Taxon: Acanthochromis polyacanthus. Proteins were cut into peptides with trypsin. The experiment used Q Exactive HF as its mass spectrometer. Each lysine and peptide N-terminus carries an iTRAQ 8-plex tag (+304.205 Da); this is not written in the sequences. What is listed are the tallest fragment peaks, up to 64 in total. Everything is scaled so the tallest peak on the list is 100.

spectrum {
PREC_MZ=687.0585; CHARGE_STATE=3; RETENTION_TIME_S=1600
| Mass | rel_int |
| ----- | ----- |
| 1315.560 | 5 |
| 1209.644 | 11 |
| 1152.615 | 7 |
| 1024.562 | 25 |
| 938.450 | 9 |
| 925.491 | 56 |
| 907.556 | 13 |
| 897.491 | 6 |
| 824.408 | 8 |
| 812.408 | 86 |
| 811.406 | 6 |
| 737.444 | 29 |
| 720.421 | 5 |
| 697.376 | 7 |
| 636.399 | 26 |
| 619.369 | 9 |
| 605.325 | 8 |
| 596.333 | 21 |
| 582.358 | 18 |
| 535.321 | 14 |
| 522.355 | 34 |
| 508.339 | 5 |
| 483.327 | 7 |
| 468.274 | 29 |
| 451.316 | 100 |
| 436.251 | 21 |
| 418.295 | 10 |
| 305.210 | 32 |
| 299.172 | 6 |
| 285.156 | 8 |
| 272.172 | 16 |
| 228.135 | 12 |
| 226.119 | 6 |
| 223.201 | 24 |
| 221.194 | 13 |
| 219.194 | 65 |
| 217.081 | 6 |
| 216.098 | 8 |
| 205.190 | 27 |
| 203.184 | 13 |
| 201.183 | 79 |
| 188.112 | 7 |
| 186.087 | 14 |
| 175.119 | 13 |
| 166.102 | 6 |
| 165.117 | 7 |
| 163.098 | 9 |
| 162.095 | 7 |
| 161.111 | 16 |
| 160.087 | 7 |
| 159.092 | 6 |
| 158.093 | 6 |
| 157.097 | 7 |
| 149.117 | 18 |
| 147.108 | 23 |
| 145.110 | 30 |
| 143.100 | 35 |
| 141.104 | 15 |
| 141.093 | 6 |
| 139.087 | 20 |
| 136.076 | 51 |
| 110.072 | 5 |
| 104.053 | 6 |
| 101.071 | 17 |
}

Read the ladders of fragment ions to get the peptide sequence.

The 3+ precursor ion, m/z 687.0585, has neutral mass 2058.154 Da.

y series, C-terminal end first, starting from the mass of water plus a proton (19.018):
y1 451.316: +432.298 = K(+304.21)
y2 522.355: +71.039 = A
y3 636.399: +114.044 = N
y4 737.444: +101.045 = T
y6 907.556: +170.112 = a gap that could be A + V, or G + L/I
From the final y ion to the whole peptide (MH+): 1151.60 = unidentified residues

b ions read from the N-terminal end; the starting point is a proton (1.007):
b1 468.274: +467.267 = Y with the terminal +304.21
b2 596.333: +128.059 = Q
b3 697.376: +101.043 = T
b4 812.408: +115.032 = D
b5 925.491: +113.083 = L/I
b6 1024.562: +99.071 = V
b7 1152.615: +128.053 = Q
b8 1209.644: +57.029 = G

From b 1209.644, y 737.444 and the neutral mass: 113.08 = L/I

So the match is YQTDIVQGLTNAK, and its mass works out to 2058.157 Da. Telling L from I takes more than these masses.

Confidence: firm, 99%
Identified fragments:
101.071 → Imm-Q
136.076 → Imm-Y
158.093 → internal QG-CO
186.087 → internal QG
216.098 → internal TN
217.081 → internal TD
228.135 → internal VQ
285.156 → internal VQG
299.172 → internal QGL
305.210 → tag ion
451.316 → y1
468.274 → b1
522.355 → y2
596.333 → b2
619.369 → y3-NH3
636.399 → y3
697.376 → b3
720.421 → y4-NH3
737.444 → y4
812.408 → b4
897.491 → a5
907.556 → y6
925.491 → b5
1024.562 → b6
1152.615 → b7
1209.644 → b8